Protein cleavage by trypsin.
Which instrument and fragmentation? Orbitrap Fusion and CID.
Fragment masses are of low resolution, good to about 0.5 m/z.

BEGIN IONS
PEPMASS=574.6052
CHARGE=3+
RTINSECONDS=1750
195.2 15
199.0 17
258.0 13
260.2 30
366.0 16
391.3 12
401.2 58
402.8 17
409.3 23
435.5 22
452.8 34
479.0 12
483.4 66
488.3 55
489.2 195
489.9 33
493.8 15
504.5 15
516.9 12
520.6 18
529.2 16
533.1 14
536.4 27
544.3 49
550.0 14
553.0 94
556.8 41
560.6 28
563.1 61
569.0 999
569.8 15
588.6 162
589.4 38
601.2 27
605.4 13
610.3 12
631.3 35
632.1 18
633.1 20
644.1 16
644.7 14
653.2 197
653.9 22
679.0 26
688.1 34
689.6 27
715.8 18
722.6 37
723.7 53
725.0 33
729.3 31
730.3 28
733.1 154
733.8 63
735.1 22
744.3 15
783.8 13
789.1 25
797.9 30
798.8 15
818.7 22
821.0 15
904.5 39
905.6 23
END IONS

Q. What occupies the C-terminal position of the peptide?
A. Lysine, written K.

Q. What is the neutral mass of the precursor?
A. Subtract 1.00728 from the m/z and multiply the result by 3: 1720.794 Da.

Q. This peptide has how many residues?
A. Residues: 15.

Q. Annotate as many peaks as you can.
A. y2 260.2; y7(2+) 409.3; y8(2+) 452.8; y13(3+) 489.2; y10(2+) 553.0; precursor-H2O(3+) 569.0; y11(2+) 588.6; y5 631.3; y12(2+) 653.2; b6-H2O 729.3; y13(2+) 733.1; y8 904.5; y8 13C 905.6

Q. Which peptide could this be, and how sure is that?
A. QEC[+57.0215]EAEASSVKNELK
Match confidence: firm

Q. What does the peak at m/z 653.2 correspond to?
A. m/z 653.2 is y12(2+): the last 12 residues (EAEASSVKNELK), charge 2+.

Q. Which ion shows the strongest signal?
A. Ion: precursor-H2O(3+). m/z: 569.0. Corresponds to the whole peptide after loss of water.

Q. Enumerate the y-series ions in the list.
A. y2, y5, y7, y8, y10, y11, y12 and y13.

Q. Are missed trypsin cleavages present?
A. 1 (after K11).